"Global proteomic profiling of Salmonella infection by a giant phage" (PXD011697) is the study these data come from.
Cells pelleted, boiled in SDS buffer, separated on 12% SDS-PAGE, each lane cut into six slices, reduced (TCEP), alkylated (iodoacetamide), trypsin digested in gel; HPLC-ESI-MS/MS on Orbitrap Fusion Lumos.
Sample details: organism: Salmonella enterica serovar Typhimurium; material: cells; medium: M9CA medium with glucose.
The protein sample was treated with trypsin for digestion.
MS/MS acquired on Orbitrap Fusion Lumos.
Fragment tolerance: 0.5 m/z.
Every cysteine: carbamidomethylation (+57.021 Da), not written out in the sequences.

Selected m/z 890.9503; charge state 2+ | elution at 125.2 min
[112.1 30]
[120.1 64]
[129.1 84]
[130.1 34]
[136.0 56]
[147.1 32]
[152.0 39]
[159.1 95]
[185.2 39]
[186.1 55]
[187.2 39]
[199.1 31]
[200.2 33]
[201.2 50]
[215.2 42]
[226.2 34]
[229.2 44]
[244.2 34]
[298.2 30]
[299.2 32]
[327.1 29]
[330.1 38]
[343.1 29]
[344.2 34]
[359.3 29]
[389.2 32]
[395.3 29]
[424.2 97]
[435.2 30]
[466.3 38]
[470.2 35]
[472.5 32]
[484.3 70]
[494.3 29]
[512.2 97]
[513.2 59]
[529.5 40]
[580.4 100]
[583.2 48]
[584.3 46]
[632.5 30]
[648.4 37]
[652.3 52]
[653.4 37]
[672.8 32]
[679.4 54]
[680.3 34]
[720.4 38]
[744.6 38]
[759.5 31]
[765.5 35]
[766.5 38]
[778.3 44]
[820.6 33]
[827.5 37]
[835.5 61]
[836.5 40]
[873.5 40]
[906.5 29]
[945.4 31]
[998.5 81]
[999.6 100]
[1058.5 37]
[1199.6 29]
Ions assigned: no ion series assigned
Top candidate: unidentified